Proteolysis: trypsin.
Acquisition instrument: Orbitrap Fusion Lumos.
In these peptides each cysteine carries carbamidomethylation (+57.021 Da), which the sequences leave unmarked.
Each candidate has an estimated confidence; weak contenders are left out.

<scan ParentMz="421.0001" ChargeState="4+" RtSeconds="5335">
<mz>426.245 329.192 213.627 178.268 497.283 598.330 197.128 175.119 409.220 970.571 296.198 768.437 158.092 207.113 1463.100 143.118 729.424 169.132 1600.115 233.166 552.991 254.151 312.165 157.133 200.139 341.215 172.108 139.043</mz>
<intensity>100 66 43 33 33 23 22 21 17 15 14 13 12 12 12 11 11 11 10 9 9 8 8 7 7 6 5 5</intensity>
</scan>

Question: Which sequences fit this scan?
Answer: AKPVVSFIAGLTAPPGR
Confidence: 99%

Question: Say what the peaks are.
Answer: y1-NH3 (158.09) | int. PV-CO (169.13) | y1 (175.12) | int. PV (197.13) | b2 (200.14) | y4++ (213.63) | int. PVV (296.20) | y3-NH3 (312.17) | y3 (329.19) | y4-NH3 (409.22) | y4 (426.25) | y5 (497.28) | y6 (598.33) | b7 (729.42) | y8 (768.44) | b10 (970.57)

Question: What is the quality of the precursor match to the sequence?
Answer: The deviation from the calculated m/z of 421.0003 is -0.6 ppm.

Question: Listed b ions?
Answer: b2, b7 and b10.

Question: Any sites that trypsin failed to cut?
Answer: No missed cleavages.

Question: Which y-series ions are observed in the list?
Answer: y1, y3, y4, y5, y6 and y8.